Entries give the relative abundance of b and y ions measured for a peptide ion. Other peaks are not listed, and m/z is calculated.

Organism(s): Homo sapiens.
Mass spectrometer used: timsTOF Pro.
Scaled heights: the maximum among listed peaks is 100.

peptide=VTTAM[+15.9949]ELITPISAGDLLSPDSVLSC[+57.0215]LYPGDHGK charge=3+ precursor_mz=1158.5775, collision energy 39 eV
520.244 39 b5
610.294 32 y6
649.286 53 b6
762.370 54 b7
773.358 100 y7
822.888 51 y15++
875.454 12 b8
976.502 27 b9
1133.504 29 y10
1249.615 42 y24++
1300.139 32 y25++
1356.681 56 y26++
1413.223 51 y27++
1586.781 48 y30++

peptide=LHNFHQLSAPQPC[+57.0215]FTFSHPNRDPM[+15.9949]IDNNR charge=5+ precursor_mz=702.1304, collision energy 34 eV
251.150 36 b2
289.162 43 y2
325.164 44 b5++
365.193 60 b3
389.193 75 b6++
403.205 23 y3
445.735 57 b7++
489.251 100 b8++
512.262 43 b4
518.232 25 y4
524.770 43 b9++
573.296 30 b10++
630.791 61 y10++
631.316 23 y5
637.325 34 b11++
649.320 58 b5
679.318 30 y11++
685.852 34 b12++
747.847 55 y12++
777.379 37 b6
778.351 20 y6
791.363 24 y13++
839.401 63 b14++
864.897 30 y14++
875.404 30 y7
890.463 5 b7
915.421 27 y15++
977.495 38 b8
988.955 30 y16++
990.431 51 y8
1048.532 35 b9
1068.971 36 y17++
1117.497 68 y18++
1181.526 22 y19++
1230.053 25 y20++
1273.644 5 b11

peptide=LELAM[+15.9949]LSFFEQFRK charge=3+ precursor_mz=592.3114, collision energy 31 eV
243.134 80 b2
450.282 34 y3
544.780 19 y8++
578.341 34 y4
687.375 38 b6
707.383 50 y5
710.358 71 y11++
766.900 35 y12++
831.421 42 y13++
854.452 33 y6
1001.520 48 y7
1088.552 100 y8
1348.672 10 y10

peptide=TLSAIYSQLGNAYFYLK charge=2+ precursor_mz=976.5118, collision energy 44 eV
215.139 44 b2
373.208 70 b4
486.292 42 b5
649.356 35 b6
804.429 52 y6
864.446 56 b8
975.493 100 y8
977.530 88 b9
1034.552 58 b10
1088.578 25 y9
1216.636 13 y10
1303.668 49 y11
1466.731 12 y12

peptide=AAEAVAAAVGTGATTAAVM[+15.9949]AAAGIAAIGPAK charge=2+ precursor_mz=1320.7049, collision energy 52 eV
343.161 48 b4
372.224 97 y4
442.230 44 b5
485.308 53 y5
513.267 40 b6
556.345 53 y6
584.304 59 b7
627.382 48 y7
655.341 79 b8
740.466 28 y8
754.409 49 b9
797.488 68 y9
811.431 51 b10
868.525 59 y10
912.479 62 b11
939.562 34 y11
969.500 74 b12
1010.599 11 y12
1040.537 65 b13
1141.585 38 b14
1157.635 11 y13
1256.703 27 y14
1327.740 26 y15
1384.707 22 b17
1398.777 24 y16
1483.775 12 b18
1499.825 42 y17
1630.811 100 b19
1701.848 11 b20

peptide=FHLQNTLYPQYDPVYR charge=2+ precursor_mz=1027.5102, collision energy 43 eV
285.135 76 b2
338.182 76 y2
398.219 84 b3
437.251 69 y3
526.277 81 b4
534.303 68 y4
640.320 49 b5
649.330 45 y5
741.368 55 b6
812.394 61 y6
854.452 9 b7
940.452 25 y7
1017.515 53 b8
1037.505 100 y8
1114.568 61 b9
1200.568 52 y9
1242.627 30 b10
1313.652 9 y10
1520.717 33 b12
1528.743 9 y12